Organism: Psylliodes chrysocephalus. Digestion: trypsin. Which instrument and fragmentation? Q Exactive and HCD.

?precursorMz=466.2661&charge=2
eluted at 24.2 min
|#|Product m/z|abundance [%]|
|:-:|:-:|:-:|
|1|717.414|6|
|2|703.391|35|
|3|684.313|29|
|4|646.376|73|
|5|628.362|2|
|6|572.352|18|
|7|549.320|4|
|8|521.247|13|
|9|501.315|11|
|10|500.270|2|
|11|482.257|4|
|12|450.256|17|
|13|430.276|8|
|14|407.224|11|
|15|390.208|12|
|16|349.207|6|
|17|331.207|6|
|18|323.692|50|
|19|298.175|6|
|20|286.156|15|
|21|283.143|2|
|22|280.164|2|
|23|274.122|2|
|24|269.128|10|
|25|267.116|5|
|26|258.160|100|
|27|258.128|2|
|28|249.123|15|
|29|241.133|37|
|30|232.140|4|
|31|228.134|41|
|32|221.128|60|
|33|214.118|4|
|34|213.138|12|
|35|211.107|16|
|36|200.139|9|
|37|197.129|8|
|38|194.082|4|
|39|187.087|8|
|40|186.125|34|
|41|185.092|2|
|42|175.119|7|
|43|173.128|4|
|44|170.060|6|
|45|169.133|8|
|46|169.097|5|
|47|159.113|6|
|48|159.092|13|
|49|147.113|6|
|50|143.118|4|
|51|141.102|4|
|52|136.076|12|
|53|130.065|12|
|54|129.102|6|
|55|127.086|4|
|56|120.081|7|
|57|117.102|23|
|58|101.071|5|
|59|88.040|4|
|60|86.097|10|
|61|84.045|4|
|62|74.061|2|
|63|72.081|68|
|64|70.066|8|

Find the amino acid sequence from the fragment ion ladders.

For the precursor at m/z 466.2661 in charge state 2+, the neutral mass is 930.518 Da.

The y ions, taken from the C-terminus, build up from water plus a proton (19.018):
y1 147.113: +128.095 = K
y3 349.207: +202.094 = possibly A + M, or T + T (order not shown)
y4 450.256: +101.049 = T
y5 549.320: +99.064 = V
y6 646.376: +97.056 = P
Between the last y ion and the whole peptide (MH+): 285.15 = possibly E + R, or V + W (order not shown)

Partial sequence: [gap 285.15]PVT[gap 202.094]K.

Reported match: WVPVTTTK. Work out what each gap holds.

- WV: calculated 285.148, observed 285.15
- TT: calculated 202.095, observed 202.094
Total: 930.517 Da calculated, 930.518 Da from the precursor.

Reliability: 0.99
Interpreted peaks:
mz,ion
147.113,y1 +K
349.207,y3 +TT
450.256,y4 +T
549.320,y5 +V
646.376,y6 +P
323.692,y6++
286.156,b2 +WV
129.102,y1-H2O
628.362,y6-H2O
258.160,a2
280.164,internal PVT-H2O
298.175,internal PVT
500.270,internal PVTTT
70.066,immonium P
72.081,immonium V
74.061,immonium T
159.092,immonium W